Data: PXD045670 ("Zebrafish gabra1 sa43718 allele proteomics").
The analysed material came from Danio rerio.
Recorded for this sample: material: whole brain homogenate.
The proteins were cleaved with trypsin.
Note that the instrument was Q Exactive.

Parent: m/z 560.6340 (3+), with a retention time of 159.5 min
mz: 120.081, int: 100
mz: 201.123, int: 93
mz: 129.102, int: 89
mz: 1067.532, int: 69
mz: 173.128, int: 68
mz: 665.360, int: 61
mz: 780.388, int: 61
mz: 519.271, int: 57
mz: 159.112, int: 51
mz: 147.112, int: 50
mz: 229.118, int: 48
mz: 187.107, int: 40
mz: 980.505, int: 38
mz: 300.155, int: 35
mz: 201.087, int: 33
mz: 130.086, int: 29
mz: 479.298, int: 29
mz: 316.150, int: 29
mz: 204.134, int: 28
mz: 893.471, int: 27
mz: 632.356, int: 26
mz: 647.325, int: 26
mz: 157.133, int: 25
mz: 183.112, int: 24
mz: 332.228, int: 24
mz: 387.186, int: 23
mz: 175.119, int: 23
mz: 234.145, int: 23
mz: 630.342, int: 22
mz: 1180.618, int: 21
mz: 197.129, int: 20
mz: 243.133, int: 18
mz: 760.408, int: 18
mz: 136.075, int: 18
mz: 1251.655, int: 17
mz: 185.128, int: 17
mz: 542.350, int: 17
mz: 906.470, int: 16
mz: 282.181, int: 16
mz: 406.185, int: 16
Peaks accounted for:
147.112: y1
204.134: y2
332.228: y3
479.298: y4
665.360: y6
780.388: y7
893.471: y8
980.505: y9
1067.532: y10
1180.618: y11
1251.655: y12
201.123: b2
129.102: y1-H2O
130.086: y1-NH3
187.107: y2-NH3
183.112: b2-H2O
282.181: b3-H2O
173.128: a2
157.133: int AL-CO
185.128: int AL
201.087: int EA
229.118: int VE
300.155: int VEA
316.150: int SVE
387.186: int SVEA
120.081: imm F
Call: LSVEALSSLDGEFKGK (confidence 99%)
Formula: C74H122N18O26
Intensity explained: 76%
Bond coverage: 12 of 15
Source protein: creatine kinase (ckma, A2BHA3)
Protein positions: 157-172
Protein's organism: Danio rerio
Precursor neutral mass: 1678.880 Da
Order taken from the database: L1-S2, V3-E4, G11-E12